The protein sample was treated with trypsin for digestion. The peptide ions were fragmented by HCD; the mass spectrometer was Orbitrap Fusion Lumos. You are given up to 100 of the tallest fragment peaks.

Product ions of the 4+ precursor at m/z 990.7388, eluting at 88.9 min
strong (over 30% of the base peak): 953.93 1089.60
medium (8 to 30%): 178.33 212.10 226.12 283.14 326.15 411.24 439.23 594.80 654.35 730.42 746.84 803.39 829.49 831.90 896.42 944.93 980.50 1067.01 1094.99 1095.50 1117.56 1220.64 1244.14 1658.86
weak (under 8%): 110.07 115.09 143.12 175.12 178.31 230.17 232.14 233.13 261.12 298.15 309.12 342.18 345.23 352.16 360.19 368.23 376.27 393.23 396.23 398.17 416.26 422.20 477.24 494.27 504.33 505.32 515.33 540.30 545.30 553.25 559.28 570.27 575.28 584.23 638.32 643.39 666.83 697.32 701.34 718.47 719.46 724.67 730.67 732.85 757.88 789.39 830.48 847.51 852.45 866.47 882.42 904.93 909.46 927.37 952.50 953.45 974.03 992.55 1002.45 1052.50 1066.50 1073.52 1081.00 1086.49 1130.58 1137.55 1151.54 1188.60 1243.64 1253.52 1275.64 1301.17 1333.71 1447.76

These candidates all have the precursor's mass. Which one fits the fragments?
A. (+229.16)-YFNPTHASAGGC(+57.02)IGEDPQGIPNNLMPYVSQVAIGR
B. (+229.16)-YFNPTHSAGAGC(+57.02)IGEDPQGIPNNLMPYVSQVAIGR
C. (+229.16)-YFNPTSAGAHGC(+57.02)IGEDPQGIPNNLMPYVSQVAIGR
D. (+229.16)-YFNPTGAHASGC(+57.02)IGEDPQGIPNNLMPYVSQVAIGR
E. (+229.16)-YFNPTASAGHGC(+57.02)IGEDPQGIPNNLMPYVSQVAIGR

Option D.

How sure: 0.99
Interpreted peaks: 110.07 immonium H, 175.12 y1, 212.10 internal-NP, 226.12 internal-PQ, 230.17 intact tag, 232.14 y2, 233.13 internal-PY-CO, 261.12 internal-PY, 283.14 internal-PQG, 326.15 internal-PNN, 342.18 internal-NNL, 345.23 y3, 360.19 internal-PYV, 393.23 b1, 396.23 internal-PQGI, 398.17 internal-DPQG, 416.26 y4, 439.23 internal-IPNN, 515.33 y5, 540.30 b2, 559.28 b8 2+, 570.27 internal-PNNLM, 575.28 internal-PYVSQ, 594.80 b9 2+, 638.32 b10 2+, 643.39 y6, 654.35 b3, 666.83 b11 2+, 730.42 y7, 746.84 b12 2+, 803.39 b13 2+, 829.49 y8, 831.90 b14 2+, 852.45 b5, 896.42 b15 2+, 909.46 b6, 944.93 b16-H2O 2+, 953.93 b16 2+, 980.50 b7, 992.55 y9, 1002.45 b17 2+, 1066.50 b18 2+, 1086.49 b19-NH3 2+, 1089.60 y10, 1094.99 b19 2+, 1095.50 b19 2+ iso1, 1117.56 b8, 1151.54 b20 2+, 1188.60 b9, 1220.64 y11, 1275.64 b10, 1447.76 y13, 1658.86 y15